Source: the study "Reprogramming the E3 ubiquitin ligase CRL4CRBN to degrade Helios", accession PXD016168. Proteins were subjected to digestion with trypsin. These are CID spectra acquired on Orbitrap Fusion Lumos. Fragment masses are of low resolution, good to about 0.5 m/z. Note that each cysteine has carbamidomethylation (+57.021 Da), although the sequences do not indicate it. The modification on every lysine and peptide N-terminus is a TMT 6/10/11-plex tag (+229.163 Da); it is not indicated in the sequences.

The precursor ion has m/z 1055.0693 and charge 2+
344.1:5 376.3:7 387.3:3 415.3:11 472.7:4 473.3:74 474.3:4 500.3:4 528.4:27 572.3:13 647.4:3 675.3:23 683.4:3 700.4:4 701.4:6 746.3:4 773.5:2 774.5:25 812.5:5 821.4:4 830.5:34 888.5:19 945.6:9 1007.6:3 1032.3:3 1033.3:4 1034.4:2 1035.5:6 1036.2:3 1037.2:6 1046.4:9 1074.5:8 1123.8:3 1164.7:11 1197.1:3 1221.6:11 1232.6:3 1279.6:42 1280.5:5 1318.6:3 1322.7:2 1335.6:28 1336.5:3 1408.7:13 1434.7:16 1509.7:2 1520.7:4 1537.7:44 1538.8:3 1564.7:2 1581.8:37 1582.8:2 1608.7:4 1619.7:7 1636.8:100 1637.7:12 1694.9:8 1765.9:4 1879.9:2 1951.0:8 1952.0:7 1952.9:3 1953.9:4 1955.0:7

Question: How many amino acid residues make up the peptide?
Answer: Length: 14 residues.

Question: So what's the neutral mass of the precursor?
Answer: By the relation M = (m/z − 1.00728) × 2, M is 2108.124 Da.

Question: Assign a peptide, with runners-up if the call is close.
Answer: NAIFVNFEDEEVPK
Probability correct: 99%

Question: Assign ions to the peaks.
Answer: b12 1636.8, y2 473.3, b11 1537.7, b9 1279.6, y11 1581.8, y5 830.5, y9 1335.6, b3 528.4, b5 774.5, b4 675.3, b6 888.5, y10 1434.7, y3 572.3, b10 1408.7, b12 M+1 1637.7, b8 1164.7, y8 1221.6, b2 415.3, y6 945.6, p-H2O 2+ 1046.4, y12 1694.9, y7 1074.5, y1 376.3, b12-NH3 1619.7, y4 701.4, b7 1035.5, b9 M+1 1280.5, y5-H2O 812.5, b1 344.1, a3 500.3, y2 M+1 474.3, y13 1765.9, a12 1608.7, b11-NH3 1520.7, a2 387.3, a4 647.4, y9-NH3 1318.6, a7 1007.6, b11 M+1 1538.8, y4-H2O 683.4, y9 M+1 1336.5, a11 1509.7, y11 M+1 1582.8, y11-NH3 1564.7

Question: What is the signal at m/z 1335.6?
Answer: That's y9 at m/z 1335.6, in other words the last 9 residues (NFEDEEVPK), charge 1+.